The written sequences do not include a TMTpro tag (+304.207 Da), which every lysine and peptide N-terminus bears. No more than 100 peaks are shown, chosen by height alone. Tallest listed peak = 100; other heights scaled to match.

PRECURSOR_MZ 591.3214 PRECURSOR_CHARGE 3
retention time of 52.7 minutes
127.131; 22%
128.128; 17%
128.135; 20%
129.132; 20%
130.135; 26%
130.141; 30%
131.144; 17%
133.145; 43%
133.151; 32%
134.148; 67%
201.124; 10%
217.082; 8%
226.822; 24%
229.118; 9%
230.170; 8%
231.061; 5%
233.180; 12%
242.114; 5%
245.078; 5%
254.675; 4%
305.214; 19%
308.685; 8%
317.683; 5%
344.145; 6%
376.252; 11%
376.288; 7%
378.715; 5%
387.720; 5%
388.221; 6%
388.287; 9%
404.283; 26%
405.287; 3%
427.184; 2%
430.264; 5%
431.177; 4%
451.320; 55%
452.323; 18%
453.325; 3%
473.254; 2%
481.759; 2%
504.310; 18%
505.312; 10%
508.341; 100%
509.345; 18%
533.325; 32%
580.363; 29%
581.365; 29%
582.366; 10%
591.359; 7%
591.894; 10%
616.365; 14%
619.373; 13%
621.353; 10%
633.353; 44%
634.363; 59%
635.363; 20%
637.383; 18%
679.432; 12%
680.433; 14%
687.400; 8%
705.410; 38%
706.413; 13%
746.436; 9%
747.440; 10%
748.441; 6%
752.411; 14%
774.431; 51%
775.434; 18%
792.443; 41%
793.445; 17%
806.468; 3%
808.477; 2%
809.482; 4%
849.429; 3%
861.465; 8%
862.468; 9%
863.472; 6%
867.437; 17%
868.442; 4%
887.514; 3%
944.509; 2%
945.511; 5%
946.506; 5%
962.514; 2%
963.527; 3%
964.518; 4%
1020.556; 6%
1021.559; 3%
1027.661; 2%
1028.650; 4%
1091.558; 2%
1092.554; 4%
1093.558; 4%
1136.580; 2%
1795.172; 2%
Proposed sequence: VETASLDDEGK
Confidence: 99%
Mass error: -4.1 ppm | Matched intensity: 66% | Bond coverage: 9 of 10 | Species: Bdellovibrio bacteriovorus
Peaks accounted for: reporter (127.131); reporter (128.128); reporter (128.135); reporter (129.132); reporter (130.135); reporter (130.141); reporter (131.144); reporter (133.145); reporter (133.151); reporter (134.148); int(SL) (201.124); int(DE-CO) (217.082); int(LD) (229.118); int(DD) (231.061); int(DE) (245.078); y2++ (254.675); tag ion (305.214); int(LDD) (344.145); a1+ (376.288); b1+ (404.283); b1+ isotope (405.287); int(SLDD) (431.177); y1+ (451.320); y1+ isotope (452.323); y1+ 2nd isotope (453.325); y6-H2O++ (481.759); y2+ (508.341); y2+ isotope (509.345); b2+ (533.325); b3-H2O+ (616.365); y3-H2O+ (619.373); y3+ (637.383); b4-H2O+ (687.400); b4+ (705.410); b4+ isotope (706.413); y4+ (752.411); b5-H2O+ (774.431); b5-H2O+ isotope (775.434); b5+ (792.443); b5+ isotope (793.445); y5-H2O+ (849.429); y5+ (867.437); y5+ isotope (868.442); b6-H2O+ (887.514); y6-H2O+ (962.514); b7+ (1020.556); b7+ isotope (1021.559)
Another precursor seems to contribute: AQEIDTEVEK [z=3] - b2+ (504.310); y2+ (580.363); b3+ (633.353); y3+ (679.432); b4+ (746.436); y4+ (808.477); b5+ (861.465); b7+ (1091.558)

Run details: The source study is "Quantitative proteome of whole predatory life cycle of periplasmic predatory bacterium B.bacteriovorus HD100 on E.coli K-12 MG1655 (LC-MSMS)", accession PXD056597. Species of origin: Bdellovibrio bacteriovorus HD100. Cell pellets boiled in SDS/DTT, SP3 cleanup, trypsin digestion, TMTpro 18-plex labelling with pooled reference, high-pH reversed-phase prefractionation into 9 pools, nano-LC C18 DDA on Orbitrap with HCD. Sample details: strain: HD100 and K-12 MG1655; material: cell pellet; genotype: wild type; medium: Ca/HEPES buffer. Protease used: trypsin. Which instrument? Orbitrap Fusion Lumos.